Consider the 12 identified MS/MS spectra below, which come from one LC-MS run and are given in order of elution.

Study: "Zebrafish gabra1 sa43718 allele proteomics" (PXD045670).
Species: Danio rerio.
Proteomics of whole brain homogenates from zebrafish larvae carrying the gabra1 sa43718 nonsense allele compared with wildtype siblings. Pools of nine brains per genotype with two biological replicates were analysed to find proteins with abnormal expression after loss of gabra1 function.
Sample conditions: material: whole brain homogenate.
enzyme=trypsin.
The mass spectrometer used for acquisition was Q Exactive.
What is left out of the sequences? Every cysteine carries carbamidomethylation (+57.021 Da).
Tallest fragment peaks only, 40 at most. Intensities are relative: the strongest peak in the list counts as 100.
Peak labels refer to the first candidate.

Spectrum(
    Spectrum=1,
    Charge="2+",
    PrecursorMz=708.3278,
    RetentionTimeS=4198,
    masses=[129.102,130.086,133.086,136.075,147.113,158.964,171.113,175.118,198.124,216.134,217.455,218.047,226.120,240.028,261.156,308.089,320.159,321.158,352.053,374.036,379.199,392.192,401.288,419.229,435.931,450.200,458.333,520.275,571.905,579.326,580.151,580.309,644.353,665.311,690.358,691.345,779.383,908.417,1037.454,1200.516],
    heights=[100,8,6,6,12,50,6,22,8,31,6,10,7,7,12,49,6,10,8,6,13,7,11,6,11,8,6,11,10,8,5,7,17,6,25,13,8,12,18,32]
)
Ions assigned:
m/z 147.113: y1
m/z 261.156: y2
m/z 419.229: y4
m/z 520.275: y5
m/z 779.383: y7
m/z 908.417: y8
m/z 1037.454: y9
m/z 1200.516: y10
m/z 216.134: b2
m/z 379.199: b3
m/z 129.102: y1-H2O
m/z 130.086: y1-NH3
m/z 198.124: b2-H2O
m/z 136.075: imm(Y)
Candidate peptides:
1) SKYEEMQTSANK: secure, 99%
Calculated monoisotopic mass: 1414.6398 Da
Share of listed intensity explained: 46%
Source protein: Keratin, type II cytoskeletal 8 (krt8, Q6NWF6)

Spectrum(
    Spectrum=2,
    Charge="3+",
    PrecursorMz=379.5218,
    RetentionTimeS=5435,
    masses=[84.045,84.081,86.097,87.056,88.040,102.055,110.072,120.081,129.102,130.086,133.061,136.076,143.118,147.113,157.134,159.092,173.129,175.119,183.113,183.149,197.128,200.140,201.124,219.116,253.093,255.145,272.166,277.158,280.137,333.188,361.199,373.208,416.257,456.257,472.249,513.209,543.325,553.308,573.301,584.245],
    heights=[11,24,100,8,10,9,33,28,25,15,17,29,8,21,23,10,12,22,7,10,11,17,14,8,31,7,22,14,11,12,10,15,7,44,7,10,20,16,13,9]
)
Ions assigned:
m/z 175.119: y1
m/z 456.257: y4
m/z 553.308: y5
m/z 277.158: y5(2+)
m/z 253.093: b2
m/z 513.209: b4
m/z 584.245: b5
m/z 255.145: y2-NH3
m/z 88.040: imm(D)
m/z 110.072: imm(H)
m/z 136.076: imm(Y)
Candidate peptides:
1) HDPYAPPSPR: secure, 99%
Calculated monoisotopic mass: 1135.5411 Da
Share of listed intensity explained: 31%
Source protein: RNA-binding protein 14 (zgc:77262, Q6P0G2)

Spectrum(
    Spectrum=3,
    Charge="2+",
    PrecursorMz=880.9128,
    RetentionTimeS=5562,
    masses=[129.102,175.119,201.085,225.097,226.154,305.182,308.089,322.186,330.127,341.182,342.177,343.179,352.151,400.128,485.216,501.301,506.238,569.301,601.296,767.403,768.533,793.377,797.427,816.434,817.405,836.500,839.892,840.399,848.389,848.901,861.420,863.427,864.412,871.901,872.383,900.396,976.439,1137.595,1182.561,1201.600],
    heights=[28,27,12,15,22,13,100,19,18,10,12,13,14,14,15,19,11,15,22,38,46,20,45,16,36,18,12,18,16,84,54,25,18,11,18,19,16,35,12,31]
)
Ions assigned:
m/z 175.119: y1
m/z 861.420: y9
m/z 976.439: y10
m/z 1201.600: y12
m/z 601.296: y12(2+)
m/z 201.085: b2
m/z 330.127: b3
m/z 900.396: b8
m/z 797.427: y9-CH4SO
m/z 1137.595: y12-CH4SO
m/z 569.301: y12-CH4SO(2+)
m/z 848.901: p-CH4SO(2+)
m/z 871.901: p-H2O(2+)
m/z 872.383: p-NH3(2+)
m/z 341.182: internal PKD
Candidate peptides:
1) AEEETPKDPAAAAGM[+15.9949]TR: probable, 90%
Calculated monoisotopic mass: 1759.8047 Da
Share of listed intensity explained: 42%
Source protein: Complexin-4a (cplx4a, Q08BK6)

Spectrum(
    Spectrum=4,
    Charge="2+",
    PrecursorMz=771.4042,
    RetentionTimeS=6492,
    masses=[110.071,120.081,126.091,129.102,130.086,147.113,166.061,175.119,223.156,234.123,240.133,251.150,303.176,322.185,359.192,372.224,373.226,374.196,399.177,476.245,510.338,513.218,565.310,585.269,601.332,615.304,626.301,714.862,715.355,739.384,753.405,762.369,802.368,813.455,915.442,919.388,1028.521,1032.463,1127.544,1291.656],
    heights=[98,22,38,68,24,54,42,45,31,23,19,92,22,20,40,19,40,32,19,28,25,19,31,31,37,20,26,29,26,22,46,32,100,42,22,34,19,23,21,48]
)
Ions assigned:
m/z 147.113: y1
m/z 510.338: y4
m/z 1291.656: y11
m/z 714.862: y12(2+)
m/z 251.150: b2
m/z 322.185: b3
m/z 919.388: b8
m/z 1032.463: b9
m/z 585.269: b10(2+)
m/z 129.102: y1-H2O
m/z 130.086: y1-NH3
m/z 223.156: a2
m/z 110.071: imm(H)
Candidate peptides:
1) IHAESEDHIHILK: secure, 99%
Calculated monoisotopic mass: 1540.7998 Da
Share of listed intensity explained: 40%
Source protein: Carboxypeptidase A4 (cpa4, Q6GMH9)

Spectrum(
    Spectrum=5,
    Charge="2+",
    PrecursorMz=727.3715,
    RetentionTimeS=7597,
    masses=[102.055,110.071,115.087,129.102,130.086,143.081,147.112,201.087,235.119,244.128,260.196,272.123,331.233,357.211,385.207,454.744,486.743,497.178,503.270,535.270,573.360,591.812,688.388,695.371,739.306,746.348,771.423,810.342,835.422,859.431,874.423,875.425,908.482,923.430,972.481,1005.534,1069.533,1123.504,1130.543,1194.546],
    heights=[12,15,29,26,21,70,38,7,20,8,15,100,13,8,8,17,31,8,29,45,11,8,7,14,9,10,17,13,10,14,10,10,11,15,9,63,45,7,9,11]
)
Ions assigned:
m/z 147.112: y1
m/z 260.196: y2
m/z 331.233: y3
m/z 573.360: y5
m/z 688.388: y6
m/z 835.422: y7
m/z 972.481: y8
m/z 486.743: y8(2+)
m/z 1069.533: y9
m/z 535.270: y9(2+)
m/z 591.812: y10(2+)
m/z 143.081: b2
m/z 272.123: b3
m/z 385.207: b4
m/z 1123.504: b10
m/z 1194.546: b11
m/z 129.102: y1-H2O
m/z 130.086: y1-NH3
m/z 771.423: y7-CH4SO
m/z 908.482: y8-CH4SO
m/z 454.744: y8-CH4SO(2+)
m/z 1005.534: y9-CH4SO
m/z 503.270: y9-CH4SO(2+)
m/z 1130.543: b11-CH4SO
m/z 115.087: a2
m/z 244.128: a3
m/z 357.211: a4
m/z 695.371: p-CH4SO(2+)
m/z 201.087: internal AE
m/z 235.119: internal PH
m/z 497.178: internal PHM[+15.9949]D
m/z 739.306: internal PHM[+15.9949]DIE
m/z 102.055: imm(E)
m/z 110.071: imm(H)
Candidate peptides:
1) AAELPHM[+15.9949]DIEALK: secure, 99%
Calculated monoisotopic mass: 1452.7283 Da
Share of listed intensity explained: 91%
Source protein: Large ribosomal subunit protein uL1 (rpl10a, Q6PC69)

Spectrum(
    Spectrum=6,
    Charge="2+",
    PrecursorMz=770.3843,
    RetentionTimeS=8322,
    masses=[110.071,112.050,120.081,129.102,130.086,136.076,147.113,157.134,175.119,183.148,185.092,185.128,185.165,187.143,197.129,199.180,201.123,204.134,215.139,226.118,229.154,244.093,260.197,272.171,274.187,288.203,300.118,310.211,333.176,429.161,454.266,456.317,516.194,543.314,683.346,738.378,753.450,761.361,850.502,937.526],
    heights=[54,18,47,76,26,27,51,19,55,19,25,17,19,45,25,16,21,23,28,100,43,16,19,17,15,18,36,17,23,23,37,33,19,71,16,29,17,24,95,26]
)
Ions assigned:
m/z 147.113: y1
m/z 204.134: y2
m/z 333.176: y3
m/z 543.314: y5
m/z 753.450: y7
m/z 850.502: y8
m/z 937.526: y9
m/z 683.346: y13(2+)
m/z 129.102: y1-H2O
m/z 130.086: y1-NH3
m/z 300.118: internal PSD
m/z 429.161: internal PSDE
m/z 516.194: internal PSDES
Candidate peptides:
1) SSPSDESPPLPLEGK: secure, 99%
Calculated monoisotopic mass: 1538.7464 Da
Share of listed intensity explained: 39%
Source protein: Uncharacterized protein map1ab isoform X1 (map1ab, A0AC58IY35)

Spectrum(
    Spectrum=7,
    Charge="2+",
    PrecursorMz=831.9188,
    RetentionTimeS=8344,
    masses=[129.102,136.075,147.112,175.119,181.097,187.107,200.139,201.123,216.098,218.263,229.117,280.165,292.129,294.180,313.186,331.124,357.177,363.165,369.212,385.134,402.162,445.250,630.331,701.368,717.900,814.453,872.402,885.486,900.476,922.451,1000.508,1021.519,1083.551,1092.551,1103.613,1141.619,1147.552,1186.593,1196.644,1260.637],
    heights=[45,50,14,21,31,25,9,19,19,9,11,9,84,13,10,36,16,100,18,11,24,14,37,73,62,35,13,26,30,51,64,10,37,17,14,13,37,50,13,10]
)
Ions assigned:
m/z 147.112: y1
m/z 922.451: y8
m/z 1021.519: y9
m/z 1092.551: y10
m/z 129.102: y1-H2O
m/z 136.075: imm(Y)
Candidate peptides:
1) GSEPTVAVPAEESVYK: probable, 90%
Calculated monoisotopic mass: 1661.8148 Da
Share of listed intensity explained: 16%
Source protein: General vesicular transport factor p115 (uso1, Q7ZW40)

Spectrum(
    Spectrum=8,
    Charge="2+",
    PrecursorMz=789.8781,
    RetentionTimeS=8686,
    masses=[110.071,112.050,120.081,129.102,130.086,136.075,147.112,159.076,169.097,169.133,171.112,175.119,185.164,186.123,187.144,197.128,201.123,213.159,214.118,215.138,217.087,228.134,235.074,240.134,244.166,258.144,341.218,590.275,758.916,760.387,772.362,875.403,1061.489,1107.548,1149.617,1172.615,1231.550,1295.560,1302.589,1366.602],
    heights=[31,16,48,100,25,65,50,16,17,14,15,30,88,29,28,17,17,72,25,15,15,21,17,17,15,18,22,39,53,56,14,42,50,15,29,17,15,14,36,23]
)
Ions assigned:
m/z 147.112: y1
m/z 590.275: y5
m/z 760.387: y7
m/z 875.403: y8
m/z 1061.489: y9
m/z 1295.560: y11
m/z 1366.602: y12
m/z 213.159: b2
m/z 129.102: y1-H2O
m/z 130.086: y1-NH3
m/z 258.144: y2-NH3
m/z 1231.550: y11-CH4SO
m/z 1302.589: y12-CH4SO
m/z 185.164: a2
m/z 228.134: internal GLG
Candidate peptides:
1) IVASM[+15.9949]WDGLGEEQK: secure, 99%
Calculated monoisotopic mass: 1577.7396 Da
Share of listed intensity explained: 52%

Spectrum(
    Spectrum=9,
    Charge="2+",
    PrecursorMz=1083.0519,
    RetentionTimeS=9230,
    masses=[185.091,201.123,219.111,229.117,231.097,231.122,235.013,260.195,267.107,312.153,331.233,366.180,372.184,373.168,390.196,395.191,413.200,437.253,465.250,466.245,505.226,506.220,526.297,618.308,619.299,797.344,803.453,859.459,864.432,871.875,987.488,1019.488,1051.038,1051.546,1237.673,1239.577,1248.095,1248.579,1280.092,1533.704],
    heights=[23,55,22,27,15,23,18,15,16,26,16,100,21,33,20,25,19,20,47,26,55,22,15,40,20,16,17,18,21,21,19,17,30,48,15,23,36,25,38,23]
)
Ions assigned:
m/z 260.195: y2
m/z 331.233: y3
m/z 803.453: y8
m/z 1237.673: y12
m/z 466.245: b4
m/z 1051.038: p-CH4SO(2+)
m/z 1051.546: p-CH4SO(2+) 13C
Candidate peptides:
1) KHEALM[+15.9949]SDLSAYGSSIQALK: probable, 90%
Calculated monoisotopic mass: 2164.0834 Da
Share of listed intensity explained: 15%
Source protein: Spectrin alpha chain, non-erythrocytic 1 (sptan1, A0A8M9PQF2)

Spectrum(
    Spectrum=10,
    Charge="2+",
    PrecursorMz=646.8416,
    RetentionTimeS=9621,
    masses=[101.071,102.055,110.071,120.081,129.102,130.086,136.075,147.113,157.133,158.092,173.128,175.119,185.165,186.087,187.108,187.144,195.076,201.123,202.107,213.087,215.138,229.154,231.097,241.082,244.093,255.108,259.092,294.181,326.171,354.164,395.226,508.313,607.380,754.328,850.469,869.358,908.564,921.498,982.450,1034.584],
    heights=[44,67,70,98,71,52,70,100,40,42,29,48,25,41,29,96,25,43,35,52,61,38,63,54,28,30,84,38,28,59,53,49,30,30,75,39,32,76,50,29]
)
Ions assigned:
m/z 147.113: y1
m/z 294.181: y2
m/z 395.226: y3
m/z 508.313: y4
m/z 607.380: y5
m/z 850.469: y7
m/z 921.498: y8
m/z 1034.584: y9
m/z 259.092: b2
m/z 129.102: y1-H2O
m/z 130.086: y1-NH3
m/z 241.082: b2-H2O
m/z 354.164: b3-H2O
m/z 102.055: a1
m/z 231.097: a2
m/z 187.144: internal LT-CO
m/z 215.138: internal LT
m/z 244.093: internal DQ
m/z 101.071: imm(Q)
m/z 120.081: imm(F)
Candidate peptides:
1) EELADQVLTFK: secure, 99%
Calculated monoisotopic mass: 1291.6660 Da
Share of listed intensity explained: 61%
Source protein: E3 ubiquitin protein ligase (rnf40, A0AB32U5A5)

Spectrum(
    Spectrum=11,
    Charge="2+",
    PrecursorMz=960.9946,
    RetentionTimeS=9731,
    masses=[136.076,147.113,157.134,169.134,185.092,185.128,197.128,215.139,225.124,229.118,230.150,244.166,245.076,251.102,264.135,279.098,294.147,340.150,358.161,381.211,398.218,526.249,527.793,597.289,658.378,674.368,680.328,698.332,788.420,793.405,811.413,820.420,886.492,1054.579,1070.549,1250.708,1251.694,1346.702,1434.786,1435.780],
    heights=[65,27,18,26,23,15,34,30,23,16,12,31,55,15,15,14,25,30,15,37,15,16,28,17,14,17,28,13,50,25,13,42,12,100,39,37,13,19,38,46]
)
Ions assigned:
m/z 147.113: y1
m/z 244.166: y2
m/z 658.378: y6
m/z 886.492: y8
m/z 1054.579: y10
m/z 527.793: y10(2+)
m/z 1250.708: y12
m/z 1434.786: y14
m/z 358.161: b3
m/z 225.124: b2-H2O
m/z 340.150: b3-H2O
m/z 215.139: a2
m/z 381.211: internal PSPV
m/z 526.249: internal PAVEE
m/z 597.289: internal PAVEEA
m/z 1435.780: y14 13C
Candidate peptides:
1) ELDEPSPVPAVEEATLPK: probable, 90%
Calculated monoisotopic mass: 1919.9728 Da
Share of listed intensity explained: 45%
Source protein: SWI/SNF complex subunit SMARCC2 (smarcc2, A0A8M9Q5E9)

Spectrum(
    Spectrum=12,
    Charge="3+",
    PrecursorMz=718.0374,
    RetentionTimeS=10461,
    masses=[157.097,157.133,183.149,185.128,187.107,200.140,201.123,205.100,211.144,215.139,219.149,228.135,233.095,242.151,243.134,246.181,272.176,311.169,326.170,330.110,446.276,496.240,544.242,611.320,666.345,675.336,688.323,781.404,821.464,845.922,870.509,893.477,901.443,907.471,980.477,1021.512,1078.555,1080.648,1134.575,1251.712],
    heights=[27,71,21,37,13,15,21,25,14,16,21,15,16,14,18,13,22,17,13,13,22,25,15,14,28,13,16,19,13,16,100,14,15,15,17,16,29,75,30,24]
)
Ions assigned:
m/z 496.240: y4
m/z 666.345: y6
m/z 893.477: y8
m/z 1078.555: y10
m/z 675.336: b6
m/z 330.110: b3-H2O
m/z 544.242: b5-H2O
Candidate peptides:
1) EM[+15.9949]AITLAQSLGQNIGIFSDK: probable, 90%
Calculated monoisotopic mass: 2151.0882 Da
Share of listed intensity explained: 15%
Source protein: Disintegrin and metalloproteinase domain-containing protein 22 isoform X1 (adam22, A0A8M9PDU9)
Apparently also in the isolation window: AIGNPLPDIVWLK (2+, m/z 718.42): b2 185.128, b3 242.151, y3 446.276, y7 870.509, y9 1080.648, y11 1251.712